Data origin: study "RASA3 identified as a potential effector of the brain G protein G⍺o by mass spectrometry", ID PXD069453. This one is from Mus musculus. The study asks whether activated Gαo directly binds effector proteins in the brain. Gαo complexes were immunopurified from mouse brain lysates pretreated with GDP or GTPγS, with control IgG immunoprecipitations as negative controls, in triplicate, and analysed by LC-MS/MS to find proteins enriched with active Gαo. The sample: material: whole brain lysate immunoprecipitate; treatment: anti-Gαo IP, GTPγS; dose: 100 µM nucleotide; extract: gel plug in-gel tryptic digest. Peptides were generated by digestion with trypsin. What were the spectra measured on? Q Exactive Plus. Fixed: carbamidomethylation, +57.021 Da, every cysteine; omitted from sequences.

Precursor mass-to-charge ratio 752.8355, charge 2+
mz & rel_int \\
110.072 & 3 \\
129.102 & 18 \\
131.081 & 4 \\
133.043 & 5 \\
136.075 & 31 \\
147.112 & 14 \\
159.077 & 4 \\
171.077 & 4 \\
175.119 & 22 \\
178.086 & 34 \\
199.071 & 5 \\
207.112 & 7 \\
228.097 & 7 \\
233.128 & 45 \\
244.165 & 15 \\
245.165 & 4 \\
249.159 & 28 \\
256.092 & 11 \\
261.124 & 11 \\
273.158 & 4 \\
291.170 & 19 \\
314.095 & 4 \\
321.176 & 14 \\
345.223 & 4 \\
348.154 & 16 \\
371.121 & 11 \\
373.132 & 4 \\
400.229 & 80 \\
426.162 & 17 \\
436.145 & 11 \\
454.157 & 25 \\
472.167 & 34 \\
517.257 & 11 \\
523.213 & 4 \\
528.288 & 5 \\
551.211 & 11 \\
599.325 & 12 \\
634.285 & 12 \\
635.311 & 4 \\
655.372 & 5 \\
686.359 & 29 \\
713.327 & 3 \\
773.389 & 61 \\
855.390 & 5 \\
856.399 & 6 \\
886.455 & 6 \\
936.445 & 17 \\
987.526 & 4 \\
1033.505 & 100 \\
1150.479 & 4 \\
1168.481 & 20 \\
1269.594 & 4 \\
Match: (pyro)-QSDGTPYSSAQPQR (0.99)
Mods: cyclisation to pyroglutamate on the N-terminus; Elemental formula: C62H93N19O25; Monoisotopic mass: 1503.6590 Da; Precursor mass error: -1.7 ppm; Matched intensity: 66%; Backbone bonds with an ion: 11 of 13; Neutral mass: 1503.656 Da
Fragment ions:
1033.505 y9
400.229 y3
773.389 y7
233.128 internal PY-CO
472.167 b5
136.075 imm Y
686.359 y6
454.157 b5-H2O
175.119 y1
936.445 y8
348.154 internal PYS
599.325 y5
634.285 internal PYSSAQ
517.257 y9++
261.124 internal PY
551.211 b6-H2O
371.121 b4
528.288 y4
199.071 b2
171.077 a2
159.077 internal GT
314.095 b3
131.081 internal GT-CO